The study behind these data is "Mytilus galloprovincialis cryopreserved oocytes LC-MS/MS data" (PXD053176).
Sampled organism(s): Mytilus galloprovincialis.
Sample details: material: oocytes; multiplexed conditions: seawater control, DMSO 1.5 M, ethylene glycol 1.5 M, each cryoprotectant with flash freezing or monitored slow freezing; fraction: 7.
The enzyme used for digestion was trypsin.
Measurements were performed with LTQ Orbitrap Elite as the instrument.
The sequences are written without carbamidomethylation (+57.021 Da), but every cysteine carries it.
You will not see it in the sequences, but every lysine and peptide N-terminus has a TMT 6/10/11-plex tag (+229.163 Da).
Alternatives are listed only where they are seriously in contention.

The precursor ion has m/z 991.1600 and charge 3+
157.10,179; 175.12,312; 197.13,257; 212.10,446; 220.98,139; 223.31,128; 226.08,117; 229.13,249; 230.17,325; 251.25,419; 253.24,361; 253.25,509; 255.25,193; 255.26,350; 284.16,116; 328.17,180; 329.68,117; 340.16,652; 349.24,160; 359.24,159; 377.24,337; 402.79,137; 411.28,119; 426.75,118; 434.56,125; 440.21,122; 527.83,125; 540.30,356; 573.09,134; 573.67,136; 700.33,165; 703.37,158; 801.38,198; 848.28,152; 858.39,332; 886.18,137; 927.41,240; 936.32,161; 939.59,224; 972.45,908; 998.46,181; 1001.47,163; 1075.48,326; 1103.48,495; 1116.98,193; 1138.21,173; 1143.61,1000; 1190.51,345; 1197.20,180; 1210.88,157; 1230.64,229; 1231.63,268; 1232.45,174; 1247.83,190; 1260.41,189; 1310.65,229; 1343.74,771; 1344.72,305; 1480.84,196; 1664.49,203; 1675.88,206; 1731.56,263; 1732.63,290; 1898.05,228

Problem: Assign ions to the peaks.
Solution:
175.12 y1 +R
359.24 y3 +LA
703.37 y6 +QSE
1143.61 y10
1230.64 y11 +S
1343.74 y12 +L
377.24 b1 +F
540.30 b2 +Y
700.33 b3 +C
801.38 b4 +T
858.39 b5 +G
972.45 b6 +N
1103.48 b7 +M
1190.51 b8 +S
229.13 y2-NH3
349.24 a1
1075.48 a7
284.16 internal-SPV
328.17 internal-PVM
340.16 internal-PNQ
230.17 intact tag

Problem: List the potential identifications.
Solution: FYCTGNMSPNQVLSPVMLQSELAR (confident, 99%)

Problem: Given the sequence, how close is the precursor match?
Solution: The m/z should be 991.1608 in theory, so the error is -0.8 ppm.

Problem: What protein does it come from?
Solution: Very long-chain fatty acid transport protein (MGAL_10B004776, A0A8B6EA75), residues 227 to 250.

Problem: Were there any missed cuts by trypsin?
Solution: No missed sites.

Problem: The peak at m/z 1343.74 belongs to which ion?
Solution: The identity of the m/z 1343.74 peak is y12: the last 12 residues (LSPVMLQSELAR), charge 1+.